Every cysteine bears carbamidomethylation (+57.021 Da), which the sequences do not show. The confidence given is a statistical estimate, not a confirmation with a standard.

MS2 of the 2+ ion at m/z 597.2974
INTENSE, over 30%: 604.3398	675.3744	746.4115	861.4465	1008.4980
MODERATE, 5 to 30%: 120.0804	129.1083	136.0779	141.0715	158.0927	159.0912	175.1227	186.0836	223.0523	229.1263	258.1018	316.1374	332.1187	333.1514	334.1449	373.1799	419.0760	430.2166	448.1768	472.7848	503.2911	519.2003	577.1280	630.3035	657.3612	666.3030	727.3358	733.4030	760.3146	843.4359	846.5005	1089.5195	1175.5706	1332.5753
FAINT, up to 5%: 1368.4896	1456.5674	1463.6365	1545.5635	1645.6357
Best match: NAFDAATSGIAR, probability 99%
Formula: C50H80N16O18 | Calculated monoisotopic mass: 1192.5836 Da | Error: -2.8 ppm | Explained intensity: 70% | Bonds covered: 6 of 11 | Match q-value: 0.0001 | Measured neutral mass: 1192.580 Da
Fragment assignments:
imm F	120.0804
a2	158.0927
b2	186.0836
y2-NH3	229.1263
b3	333.1514
b4	448.1768
y5	503.2911
y6	604.3398
y7-H2O	657.3612
y7	675.3744
y8	746.4115
b8-H2O	760.3146
y9-H2O	843.4359
y9	861.4465
y10	1008.4980

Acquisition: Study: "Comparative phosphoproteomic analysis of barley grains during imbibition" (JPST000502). Sample conditions: organism: Hordeum vulgare; strain: Golden Promise; material: embryo; extract: phosphopeptide enrichment (HAMMOC, titania). The sample was digested using trypsin. Instrument = TripleTOF 5600.